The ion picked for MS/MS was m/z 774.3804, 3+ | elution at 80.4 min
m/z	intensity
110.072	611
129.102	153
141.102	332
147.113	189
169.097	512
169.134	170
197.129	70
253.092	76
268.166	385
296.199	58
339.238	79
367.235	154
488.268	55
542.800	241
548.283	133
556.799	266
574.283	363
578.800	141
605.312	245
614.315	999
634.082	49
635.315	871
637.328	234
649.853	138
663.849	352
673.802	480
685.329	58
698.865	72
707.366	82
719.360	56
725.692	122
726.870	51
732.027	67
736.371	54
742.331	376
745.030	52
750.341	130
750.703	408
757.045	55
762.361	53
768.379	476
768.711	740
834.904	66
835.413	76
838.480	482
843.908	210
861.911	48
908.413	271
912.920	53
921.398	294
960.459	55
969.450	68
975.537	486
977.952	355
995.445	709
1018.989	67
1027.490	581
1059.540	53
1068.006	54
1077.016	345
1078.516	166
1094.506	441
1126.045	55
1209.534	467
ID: APVVLSRDHHDVSGTDSPFRE, almost certain
Modifications: none; Chemical formula: C99H153N31O34; Theoretical neutral mass: 2320.1196 Da; Mass error: -0.1 ppm; Protein: Urocanate hydratase (UROC1, Q96N76); Taxon: Homo sapiens; Measured neutral mass: 2320.119 Da; Stretches of unproven order: L5-D8, G14-T15, P18-E21
Peak annotations:
110.072	611	Imm-H
129.102	153	unknown
141.102	332	a2
147.113	189	unknown
169.097	512	b2
169.134	170	int(PV-CO)
197.129	70	int(PV)
253.092	76	int(DH)
268.166	385	b3
296.199	58	int(PVV)
339.238	79	a4
367.235	154	b4
488.268	55	b9(2+)
542.800	241	unknown
548.283	133	y4
556.799	266	b10(2+)
574.283	363	unknown
578.800	141	unknown
605.312	245	b11-H2O(2+)
614.315	999	b11(2+)
634.082	49	unknown
635.315	871	y5
637.328	234	unknown
649.853	138	unknown
663.849	352	b12(2+)
673.802	480	y12(2+)
685.329	58	y18(3+)
698.865	72	unknown
707.366	82	b13(2+)
719.360	56	unknown
725.692	122	unknown
726.870	51	b14-H2O(2+)
732.027	67	unknown
736.371	54	unknown
742.331	376	y13(2+)
745.030	52	unknown
750.341	130	y6
750.703	408	y20(3+)
757.045	55	unknown
762.361	53	unknown
768.379	476	prec-H2O(3+)
768.711	740	prec-NH3(3+)
834.904	66	b16-H2O(2+)
835.413	76	unknown
838.480	482	b8
843.908	210	b16(2+)
861.911	48	unknown
908.413	271	y8
912.920	53	unknown
921.398	294	unknown
960.459	55	unknown
969.450	68	y17-NH3(2+)
975.537	486	b9
977.952	355	y17(2+)
995.445	709	y9
1018.989	67	unknown
1027.490	581	y18(2+)
1059.540	53	unknown
1068.006	54	y19-H2O(2+)
1077.016	345	y19(2+)
1078.516	166	unknown
1094.506	441	y10
1126.045	55	unknown
1209.534	467	y11

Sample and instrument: The specimen is from Homo sapiens. Sample details: method: Q Exactive, LC-MS/MS. Fragmentation: HCD.